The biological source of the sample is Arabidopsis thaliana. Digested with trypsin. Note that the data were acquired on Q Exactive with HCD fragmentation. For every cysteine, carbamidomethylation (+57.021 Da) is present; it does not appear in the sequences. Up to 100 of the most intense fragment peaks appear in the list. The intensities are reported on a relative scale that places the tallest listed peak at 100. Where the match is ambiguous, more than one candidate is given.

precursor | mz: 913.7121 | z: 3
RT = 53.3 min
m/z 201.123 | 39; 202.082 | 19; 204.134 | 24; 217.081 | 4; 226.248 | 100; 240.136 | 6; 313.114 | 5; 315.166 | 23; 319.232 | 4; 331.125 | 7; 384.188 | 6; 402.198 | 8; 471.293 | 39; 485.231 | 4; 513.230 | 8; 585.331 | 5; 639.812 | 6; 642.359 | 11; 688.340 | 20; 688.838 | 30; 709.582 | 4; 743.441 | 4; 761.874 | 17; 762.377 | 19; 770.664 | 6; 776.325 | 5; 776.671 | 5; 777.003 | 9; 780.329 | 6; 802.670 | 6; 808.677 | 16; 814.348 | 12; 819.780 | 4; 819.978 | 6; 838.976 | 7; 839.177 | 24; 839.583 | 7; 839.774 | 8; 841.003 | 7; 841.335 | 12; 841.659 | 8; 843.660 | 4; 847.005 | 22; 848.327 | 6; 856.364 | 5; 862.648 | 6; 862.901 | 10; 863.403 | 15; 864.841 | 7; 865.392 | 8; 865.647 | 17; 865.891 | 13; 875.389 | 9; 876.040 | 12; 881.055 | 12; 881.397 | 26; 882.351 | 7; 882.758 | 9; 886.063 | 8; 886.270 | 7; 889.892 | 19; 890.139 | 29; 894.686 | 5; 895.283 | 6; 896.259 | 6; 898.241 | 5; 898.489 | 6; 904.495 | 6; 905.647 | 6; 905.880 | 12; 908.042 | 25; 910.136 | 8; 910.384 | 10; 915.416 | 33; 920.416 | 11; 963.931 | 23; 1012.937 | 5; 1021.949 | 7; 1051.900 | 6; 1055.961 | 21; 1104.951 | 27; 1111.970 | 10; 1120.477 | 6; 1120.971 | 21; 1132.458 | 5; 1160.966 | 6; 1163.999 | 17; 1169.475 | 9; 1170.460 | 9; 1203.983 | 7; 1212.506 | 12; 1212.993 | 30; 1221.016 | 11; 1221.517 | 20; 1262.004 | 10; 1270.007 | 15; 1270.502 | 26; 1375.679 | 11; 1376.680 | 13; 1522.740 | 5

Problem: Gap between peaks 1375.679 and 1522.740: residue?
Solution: The gap comes to 147.061. The residue that fits is phenylalanine (F), residue mass 147.068.

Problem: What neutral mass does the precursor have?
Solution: Take the m/z, subtract 1.00728, multiply what remains by 3, and you get 2738.114 Da.

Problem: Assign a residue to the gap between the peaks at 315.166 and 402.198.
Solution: Delta = 87.032; match: serine (S) (residue mass 87.032).

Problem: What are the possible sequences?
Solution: SINSES(ph)DSDSDFPHENQQGNPGLGK
Estimated probability: 0.85
Other candidates: SINSESDS(ph)DSDFPHENQQGNPGLGK 0.10
Same sequence; the site is what is uncertain.

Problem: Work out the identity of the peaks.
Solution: {"201.123": "b2", "204.134": "y2", "313.114": "internal NSE-H2O", "315.166": "b3", "331.125": "internal NSE", "384.188": "b4-H2O", "402.198": "b4", "471.293": "y5", "513.230": "b5-H2O", "585.331": "y6", "639.812": "y12(2+)", "642.359": "y7", "688.340": "y13(2+)", "688.838": "y13(2+)+i", "761.874": "y14(2+)", "762.377": "y14(2+)+i", "847.005": "y23(3+)", "862.901": "y16(2+)", "863.403": "y16(2+)+i", "881.055": "precursor-H3PO4(3+)", "881.397": "precursor-H3PO4(3+)+i", "908.042": "precursor-NH3(3+)", "920.416": "y17(2+)", "963.931": "y18(2+)", "1012.937": "y19-NH3(2+)", "1055.961": "y20-H3PO4(2+)", "1104.951": "y20(2+)", "1120.477": "y21-H3PO4(2+)", "1163.999": "y22-H3PO4(2+)", "1169.475": "y21(2+)", "1203.983": "y22-H2O(2+)", "1212.993": "y22(2+)", "1221.016": "y23-H3PO4(2+)", "1221.517": "y23-H3PO4(2+)+i", "1270.007": "y23(2+)", "1270.502": "y23(2+)+i", "1375.679": "y13", "1376.680": "y13+i", "1522.740": "y14"}